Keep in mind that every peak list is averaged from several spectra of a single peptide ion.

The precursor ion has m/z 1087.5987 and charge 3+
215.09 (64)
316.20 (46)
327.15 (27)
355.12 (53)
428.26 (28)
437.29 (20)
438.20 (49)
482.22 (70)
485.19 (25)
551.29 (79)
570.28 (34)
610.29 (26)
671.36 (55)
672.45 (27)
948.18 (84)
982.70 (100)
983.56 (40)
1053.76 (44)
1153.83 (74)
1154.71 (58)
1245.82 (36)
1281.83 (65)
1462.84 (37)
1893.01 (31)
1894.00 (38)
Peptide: TITALSLAALAEAAAPYGIESFDTVLKPLWK
Chance of being right: 0.90
Elemental formula: C153H242N34O44 | Intensity explained: 54% | Order not shown by the fragments: T1-I2, A4-A8, A9-L10, A11-E12, P16-I19, E20-L26, K27-K31
Annotated peaks:
215.09: b2
316.20: b3
327.15: y5-H2O++
428.26: y3-H2O
482.22: b5-H2O
671.36: y5
982.70: y17++
1053.76: y19++
1153.83: y21++
1245.82: y23++
1462.84: y12
1893.01: y16
1894.00: y16 isotope

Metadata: Sample organism: Zea mays. Spectra were acquired by HCD fragmentation. Low-resolution MS/MS; allow 0.5 m/z on fragment masses.